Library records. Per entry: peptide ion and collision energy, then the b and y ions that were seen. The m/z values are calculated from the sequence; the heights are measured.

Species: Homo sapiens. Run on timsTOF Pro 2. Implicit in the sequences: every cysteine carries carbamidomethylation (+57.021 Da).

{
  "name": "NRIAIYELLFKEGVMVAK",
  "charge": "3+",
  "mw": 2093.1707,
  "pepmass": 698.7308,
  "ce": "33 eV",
  "productMz": [218.150, 317.218, 384.235, 430.735, 431.247, 487.277, 504.781, 543.819, 561.323, 568.357, 604.349, 617.865, 733.391, 763.918, 774.433, 860.462, 861.486, 889.487, 973.547, 974.540, 1008.555, 1086.631, 1121.639, 1233.699, 1234.723, 1547.858],
  "rel": [5, 37, 45, 100, 45, 51, 84, 24, 68, 32, 39, 80, 37, 45, 47, 89, 52, 34, 44, 36, 59, 5, 27, 42, 28, 9],
  "label": ["y2", "y3", "b3", "b7^2", "y8^2", "b8^2", "y9^2", "b9^2", "y10^2", "b5", "y6", "y11^2", "y7", "y13^2", "b13^2", "b7", "y8", "b15^2", "b8", "b17^2", "y9", "b9", "y10", "b10", "y11", "b13"]
}

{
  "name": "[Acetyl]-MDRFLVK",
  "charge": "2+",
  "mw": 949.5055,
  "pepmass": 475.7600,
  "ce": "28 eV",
  "productMz": [246.181, 359.265, 445.186, 506.334, 592.255, 705.339, 777.462, 804.407],
  "rel": [57, 35, 31, 54, 32, 100, 17, 42],
  "label": ["y2", "y3", "b3", "y4", "b4", "b5", "y6", "b6"]
}

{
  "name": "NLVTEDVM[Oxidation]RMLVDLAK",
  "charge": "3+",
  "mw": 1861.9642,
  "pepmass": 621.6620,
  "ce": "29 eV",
  "productMz": [218.150, 228.134, 327.203, 331.234, 428.250, 545.329, 546.799, 596.333, 603.286, 653.846, 718.368, 766.876, 768.892, 818.426],
  "rel": [59, 52, 41, 51, 44, 26, 6, 57, 40, 60, 53, 44, 100, 58],
  "label": ["y2", "b2", "b3", "y3", "b4", "y5", "y9^2", "y10^2", "b10^2", "y11^2", "y12^2", "b13^2", "y13^2", "y14^2"]
}

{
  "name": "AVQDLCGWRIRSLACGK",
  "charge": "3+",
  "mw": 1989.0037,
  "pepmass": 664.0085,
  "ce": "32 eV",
  "productMz": [204.134, 299.171, 364.165, 396.213, 414.198, 435.202, 452.755, 527.282, 530.806, 548.286, 600.303, 635.318, 652.356, 678.354, 687.313, 721.870, 732.372, 778.412, 788.914, 791.419, 813.930, 846.427, 893.946, 904.503, 910.456, 922.456, 959.991],
  "rel": [8, 15, 13, 8, 11, 8, 11, 7, 9, 6, 9, 12, 8, 5, 4, 9, 21, 11, 42, 6, 8, 34, 9, 3, 100, 25, 8],
  "label": ["y2", "b3", "y3", "y7^2", "b4", "y4", "y8^2", "b5", "y9^2", "y5", "b10^2", "y6", "y11^2", "b11^2", "b6", "b12^2", "y12^2", "b13^2", "y13^2", "y7", "b14^2", "y14^2", "b15^2", "y8", "y15^2", "b16^2", "y16^2"]
}

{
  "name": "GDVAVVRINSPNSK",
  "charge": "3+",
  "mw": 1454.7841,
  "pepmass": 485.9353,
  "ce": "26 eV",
  "productMz": [272.124, 343.161, 442.230, 445.241, 458.254, 507.788, 532.273, 557.322, 592.841, 642.375, 646.315, 655.347, 697.399, 759.400, 810.483, 924.526, 1014.569],
  "rel": [26, 10, 11, 15, 11, 23, 12, 19, 100, 17, 11, 17, 14, 8, 1, 15, 5],
  "label": ["b3", "b4", "b5", "y4", "y8^2", "y9^2", "y5", "y10^2", "y11^2", "y12^2", "y6", "b13^2", "b7", "y7", "b8", "b9", "y9"]
}

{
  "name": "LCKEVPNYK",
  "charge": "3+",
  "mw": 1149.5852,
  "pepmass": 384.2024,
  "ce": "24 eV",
  "productMz": [261.140, 274.122, 310.176, 402.217, 424.219, 439.243, 519.258, 521.272, 531.260, 620.340, 630.328, 749.383, 841.424, 877.478],
  "rel": [16, 10, 21, 11, 23, 5, 20, 100, 43, 23, 18, 27, 9, 9],
  "label": ["y4^2", "b2", "y2", "b3", "y3", "y7^2", "y8^2", "y4", "b4", "y5", "b5", "y6", "b7", "y7"]
}

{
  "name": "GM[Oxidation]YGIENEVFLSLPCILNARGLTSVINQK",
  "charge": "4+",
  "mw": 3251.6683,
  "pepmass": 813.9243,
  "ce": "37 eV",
  "productMz": [301.187, 389.214, 502.298, 601.367, 650.870, 667.276, 688.399, 763.954, 781.319, 843.970, 892.496, 910.361, 949.038, 992.554, 1009.430, 1049.096, 1122.630, 1156.498, 1236.686, 1269.582, 1356.614, 1414.771],
  "rel": [64, 40, 38, 13, 45, 31, 47, 34, 4, 45, 100, 23, 33, 59, 17, 46, 20, 38, 29, 22, 11, 4],
  "label": ["y5^2", "y3", "y4", "y5", "y12^2", "b6", "y6", "y14^2", "b7", "y15^2", "y16^2", "b8", "y17^2", "y18^2", "b9", "y19^2", "y20^2", "b10", "y22^2", "b11", "b12", "y25^2"]
}

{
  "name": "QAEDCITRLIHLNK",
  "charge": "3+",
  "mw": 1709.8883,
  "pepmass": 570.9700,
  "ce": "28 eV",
  "productMz": [256.153, 261.156, 374.240, 444.173, 511.299, 554.353, 624.383, 634.369, 669.335, 691.882, 737.467, 756.404, 782.899, 791.922],
  "rel": [25, 70, 40, 30, 76, 66, 30, 53, 54, 60, 17, 100, 33, 68],
  "label": ["y4^2", "y2", "y3", "b4", "y4", "y9^2", "y5", "y10^2", "b11^2", "y11^2", "y6", "y12^2", "b13^2", "y13^2"]
}

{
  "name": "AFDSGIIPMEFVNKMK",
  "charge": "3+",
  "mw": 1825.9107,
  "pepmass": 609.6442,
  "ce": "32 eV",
  "productMz": [219.113, 278.153, 334.140, 421.172, 520.291, 562.286, 591.277, 618.828, 619.360, 703.880, 704.361, 747.396, 766.428, 804.910, 878.444, 895.471, 1026.511, 1123.564, 1236.648],
  "rel": [56, 42, 42, 39, 30, 100, 37, 65, 38, 34, 35, 44, 69, 56, 33, 26, 18, 68, 29],
  "label": ["b2", "y2", "b3", "b4", "y4", "y9^2", "b6", "y10^2", "y5", "y12^2", "b7", "y13^2", "y6", "y14^2", "y15^2", "y7", "y8", "y9", "y10"]
}

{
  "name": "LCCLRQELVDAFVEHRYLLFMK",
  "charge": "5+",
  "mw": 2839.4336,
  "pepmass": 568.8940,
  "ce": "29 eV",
  "productMz": [274.122, 425.222, 480.723, 537.265, 538.306, 547.237, 554.310, 618.832, 644.313, 668.366, 679.831, 741.900, 753.366, 777.419, 831.396, 834.932, 884.466, 941.008, 960.439, 970.554, 1073.523],
  "rel": [65, 47, 58, 100, 12, 46, 63, 80, 70, 39, 71, 48, 20, 56, 23, 48, 41, 30, 24, 15, 13],
  "label": ["b2", "y3", "b7^2", "b8^2", "y4", "b4", "y8^2", "y9^2", "b10^2", "y10^2", "b11^2", "y11^2", "b12^2", "y12^2", "b6", "y13^2", "y14^2", "y15^2", "b7", "y7", "b8"]
}

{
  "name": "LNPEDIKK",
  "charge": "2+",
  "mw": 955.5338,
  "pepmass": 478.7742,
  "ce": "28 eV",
  "productMz": [228.134, 275.208, 388.292, 454.230, 503.319, 632.361, 729.414, 843.457],
  "rel": [12, 13, 9, 6, 9, 10, 100, 22],
  "label": ["b2", "y2", "y3", "b4", "y4", "y5", "y6", "y7"]
}